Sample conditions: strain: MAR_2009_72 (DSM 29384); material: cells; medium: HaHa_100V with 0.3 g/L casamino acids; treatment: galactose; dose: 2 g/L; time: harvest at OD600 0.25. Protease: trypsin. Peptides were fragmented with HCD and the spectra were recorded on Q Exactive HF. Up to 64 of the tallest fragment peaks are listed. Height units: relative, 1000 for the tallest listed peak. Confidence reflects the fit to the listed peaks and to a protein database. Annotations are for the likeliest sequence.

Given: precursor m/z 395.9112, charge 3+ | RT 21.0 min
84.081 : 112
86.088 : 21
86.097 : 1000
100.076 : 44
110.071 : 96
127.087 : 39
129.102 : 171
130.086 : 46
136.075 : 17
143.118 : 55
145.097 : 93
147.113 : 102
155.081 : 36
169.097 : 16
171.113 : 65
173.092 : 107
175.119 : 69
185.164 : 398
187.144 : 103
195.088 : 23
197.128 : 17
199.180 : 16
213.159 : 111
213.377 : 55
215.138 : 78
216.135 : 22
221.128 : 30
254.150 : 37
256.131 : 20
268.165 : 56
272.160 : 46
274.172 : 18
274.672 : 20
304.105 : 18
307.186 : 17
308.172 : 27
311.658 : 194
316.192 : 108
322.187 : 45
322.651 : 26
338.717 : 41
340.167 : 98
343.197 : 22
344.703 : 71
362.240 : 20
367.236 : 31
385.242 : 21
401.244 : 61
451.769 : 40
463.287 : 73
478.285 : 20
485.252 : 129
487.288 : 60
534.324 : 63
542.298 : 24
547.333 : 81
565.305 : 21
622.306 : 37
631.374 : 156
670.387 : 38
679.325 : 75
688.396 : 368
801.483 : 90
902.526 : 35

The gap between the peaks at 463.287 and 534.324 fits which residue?
Gap 71.037: alanine (A), residue mass 71.037.

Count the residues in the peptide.
The peptide is 12 residues long.

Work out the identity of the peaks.
84.081 is Imm-K-17; 86.097 is Imm-L/I; 127.087 is internal-GP-28; 129.102 is y1-18; 130.086 is y1-17; 143.118 is internal-VA-28; 145.097 is internal-AT-28; 147.113 is y1; 155.081 is internal-GP; 169.097 is internal-PA; 171.113 is internal-VA; 173.092 is internal-AT; 185.164 is a2; 187.144 is internal-TL-28; 197.128 is internal-TL-18; 213.159 is b2; 215.138 is internal-TL; 216.135 is internal-SK; 254.150 is internal-VAT-18; 268.165 is internal-LGP; 272.160 is internal-VAT; 307.186 is y6-18^2; 316.192 is y6^2; 343.197 is internal-ATLG; 344.703 is y7^2; 362.240 is y3; 367.236 is b4-18; 385.242 is b4; 401.244 is y8^2; 451.769 is y9^2; 463.287 is y4; 478.285 is y10-18^2; 487.288 is y10^2; 534.324 is y5; 631.374 is y6; 670.387 is y7-18; 688.396 is y7; 801.483 is y8; 902.526 is y9

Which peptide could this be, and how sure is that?
IVATLGPATSKK (almost certain)

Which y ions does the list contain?
y1, y3, y4, y5, y6, y7, y8, y9 and y10.

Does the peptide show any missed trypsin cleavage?
The count is 1, after K11.

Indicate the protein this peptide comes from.
Pyruvate kinase (SAMN05192540_0981, A0A1H4KLY2, Maribacter dokdonensis), residues 9 to 20; the same sequence is also encoded elsewhere (other genes: 1).